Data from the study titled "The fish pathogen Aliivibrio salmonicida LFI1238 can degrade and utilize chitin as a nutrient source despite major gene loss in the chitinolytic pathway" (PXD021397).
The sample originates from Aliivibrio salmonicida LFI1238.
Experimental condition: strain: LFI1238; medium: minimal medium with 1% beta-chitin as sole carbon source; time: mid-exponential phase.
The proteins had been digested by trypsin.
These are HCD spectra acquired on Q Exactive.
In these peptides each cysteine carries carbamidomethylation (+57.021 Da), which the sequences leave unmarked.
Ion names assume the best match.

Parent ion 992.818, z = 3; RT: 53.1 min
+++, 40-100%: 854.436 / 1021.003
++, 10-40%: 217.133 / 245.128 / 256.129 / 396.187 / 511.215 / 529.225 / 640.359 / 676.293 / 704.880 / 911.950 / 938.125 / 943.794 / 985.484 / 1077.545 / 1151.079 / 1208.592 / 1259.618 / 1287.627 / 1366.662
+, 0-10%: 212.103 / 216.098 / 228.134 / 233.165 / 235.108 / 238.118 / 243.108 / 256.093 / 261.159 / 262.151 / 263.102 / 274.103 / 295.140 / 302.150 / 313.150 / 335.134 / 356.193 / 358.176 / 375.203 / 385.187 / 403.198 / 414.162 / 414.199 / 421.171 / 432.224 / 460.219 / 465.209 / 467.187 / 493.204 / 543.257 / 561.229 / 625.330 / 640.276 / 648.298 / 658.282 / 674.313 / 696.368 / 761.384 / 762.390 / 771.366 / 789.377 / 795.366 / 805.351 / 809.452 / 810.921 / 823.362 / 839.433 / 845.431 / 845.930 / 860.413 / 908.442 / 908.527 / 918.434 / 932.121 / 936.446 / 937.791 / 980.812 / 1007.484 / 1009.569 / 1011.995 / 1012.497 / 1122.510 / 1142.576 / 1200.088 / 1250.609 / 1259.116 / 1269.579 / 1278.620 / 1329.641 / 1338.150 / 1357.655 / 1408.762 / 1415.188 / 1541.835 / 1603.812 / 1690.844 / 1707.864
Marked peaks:
ion	m/z
y15++	854.436
y18++	1021.003
y20++	1151.079
y12++	704.880
y25++	1366.662
a2	217.133
y19++	1077.545
y23++	1287.627
y17++	985.484
y26+++	943.794
int(PGTGTD)	529.225
y11++	640.359
y21++	1208.592
b2	245.128
y22++ iso1	1259.618
int(PGT)	256.129
y16++	911.950
b7	676.293
b3	302.150
y14++	810.921
y24++	1338.150
y6	696.368
y15-NH3++	845.930
int(PGT-H2O)	238.118
b7-H2O	658.282
y22++	1259.116
y9	1009.569
y7	809.452
b4	403.198
a4	375.203
y25-H2O++	1357.655
y15-H2O++	845.431
a5	432.224
int(PGTG)	313.150
int(PGTGT)	414.199
b4-H2O	385.187
y5	625.330
y18-NH3++	1012.497
y13++	762.390
b12	1269.579
b9	936.446
y8	908.527
y2	262.151
a8	795.366
y12	1408.762
int(DF)	263.102
a7	648.298
b8-H2O	805.351
y24-NH3++	1329.641
y20-NH3++	1142.576
int(GTDF)	421.171
int(FI-CO)	233.165
b6-H2O	543.257
b8	823.362
y14-NH3	1603.812
b9-H2O	918.434
b5	460.219
int(DF-CO)	235.108
int(FI)	261.159
int(GTD-H2O)	256.093
y21-NH3++	1200.088
b10	1007.484
y26++	1415.188
int(GTD)	274.103
y22-NH3++	1250.609
y18-H2O++	1011.995
int(GTG)	216.098
y23-H2O++	1278.620
y15	1707.864
y15-NH3	1690.844
Peptide candidates:
1. FPGTGTDFIAFDSPDENRTVLASYISR, 99%
Theoretical neutral mass: 2975.4301 Da | Cleavages seen: 22 of 26 | Taxon: Aliivibrio salmonicida | Measured neutral mass: 2975.432 Da